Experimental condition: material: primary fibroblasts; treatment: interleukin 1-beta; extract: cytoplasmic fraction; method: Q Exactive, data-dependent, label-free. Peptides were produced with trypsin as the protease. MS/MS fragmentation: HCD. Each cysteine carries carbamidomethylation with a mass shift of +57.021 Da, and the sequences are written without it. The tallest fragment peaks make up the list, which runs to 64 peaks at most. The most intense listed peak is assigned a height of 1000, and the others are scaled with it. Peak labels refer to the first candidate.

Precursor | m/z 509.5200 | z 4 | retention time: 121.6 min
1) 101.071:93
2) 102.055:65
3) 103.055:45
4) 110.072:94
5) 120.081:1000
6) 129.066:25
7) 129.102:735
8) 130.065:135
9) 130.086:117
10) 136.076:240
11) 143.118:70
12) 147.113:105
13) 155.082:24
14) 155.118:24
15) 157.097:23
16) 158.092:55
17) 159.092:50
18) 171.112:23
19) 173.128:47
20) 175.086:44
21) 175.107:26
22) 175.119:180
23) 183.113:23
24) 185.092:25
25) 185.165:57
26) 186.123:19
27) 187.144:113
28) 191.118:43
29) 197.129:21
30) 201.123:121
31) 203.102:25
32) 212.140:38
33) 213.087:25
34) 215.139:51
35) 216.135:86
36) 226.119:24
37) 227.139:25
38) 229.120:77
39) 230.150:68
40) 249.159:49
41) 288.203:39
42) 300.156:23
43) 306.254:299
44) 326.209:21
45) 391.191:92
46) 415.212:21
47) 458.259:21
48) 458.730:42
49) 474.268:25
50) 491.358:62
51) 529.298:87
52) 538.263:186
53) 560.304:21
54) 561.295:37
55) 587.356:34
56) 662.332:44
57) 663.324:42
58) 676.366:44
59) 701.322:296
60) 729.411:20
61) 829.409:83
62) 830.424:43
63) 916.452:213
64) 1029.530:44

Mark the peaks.
175.119 y1
391.191 y3
538.263 y4
701.322 y5
829.409 y6
415.212 y6 2+
916.452 y7
458.730 y7 2+
1029.530 y8
230.150 b2
458.259 b4
529.298 b5
676.366 b6
560.304 b10 2+
158.092 y1-NH3
212.140 b2-H2O
173.128 int. IS-CO
175.107 int. TT-CO
183.113 int. IS-H2O
185.092 int. TT-H2O
187.144 int. TI-CO
197.129 int. TI-H2O
201.123 int. IS
203.102 int. TT
215.139 int. TI
216.135 int. SK
229.120 int. VE
300.156 int. VEA
101.071 imm(Q)
102.055 imm(E)
120.081 imm(F)
136.076 imm(Y)

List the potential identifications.
TKVEAFQTTISKYFSER
Match confidence: firm, 99%
Other candidates: nothing close

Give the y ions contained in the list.
y1, y3, y4, y5, y6, y7 and y8.

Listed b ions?
b2, b4, b5, b6 and b10.

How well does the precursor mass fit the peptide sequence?
Calc. m/z 509.5178, error +4.3 ppm.

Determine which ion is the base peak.
m/z 120.081 is imm(F): the immonium ion of phenylalanine.